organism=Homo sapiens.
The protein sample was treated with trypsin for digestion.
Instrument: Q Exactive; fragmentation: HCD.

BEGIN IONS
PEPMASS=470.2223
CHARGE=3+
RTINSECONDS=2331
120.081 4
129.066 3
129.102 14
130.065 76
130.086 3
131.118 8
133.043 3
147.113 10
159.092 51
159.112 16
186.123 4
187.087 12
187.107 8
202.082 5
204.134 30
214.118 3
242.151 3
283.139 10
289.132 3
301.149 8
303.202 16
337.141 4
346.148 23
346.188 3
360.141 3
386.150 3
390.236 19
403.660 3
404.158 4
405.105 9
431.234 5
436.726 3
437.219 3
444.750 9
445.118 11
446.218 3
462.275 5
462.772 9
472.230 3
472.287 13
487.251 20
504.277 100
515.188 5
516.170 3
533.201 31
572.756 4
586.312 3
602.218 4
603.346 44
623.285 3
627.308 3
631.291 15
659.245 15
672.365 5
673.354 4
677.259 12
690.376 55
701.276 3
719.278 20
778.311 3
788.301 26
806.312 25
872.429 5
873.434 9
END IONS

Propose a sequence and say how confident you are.
KC[Carbamidomethyl]DEWSVNSVGK
Certainty: confident, 99%

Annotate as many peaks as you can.
y1-H2O = 129.102, y1-NH3 = 130.086, immonium C(cam) = 133.043, y1 = 147.113, immonium W = 159.092, y2-H2O = 186.123, y2-NH3 = 187.107, NS internal = 202.082, y2 = 204.134, VN internal = 214.118, SVN-H2O internal = 283.139, b2 = 289.132, SVN internal = 301.149, y3 = 303.202, b5++ = 360.141, b3-H2O = 386.150, y4 = 390.236, b6++ = 403.660, b3 = 404.158, C[Carbamidomethyl]DE internal = 405.105, y5-NH3 = 487.251, y5 = 504.277, b4-H2O = 515.188, b4-NH3 = 516.170, b4 = 533.201, y6 = 603.346, y7-H2O = 672.365, y7-NH3 = 673.354, y7 = 690.376, b5-H2O = 701.276, b5 = 719.278, b6-H2O = 788.301, b6 = 806.312

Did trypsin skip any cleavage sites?
1 altogether: after K1.

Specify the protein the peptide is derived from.
Serotransferrin (TF, P02787), residues 373 to 384.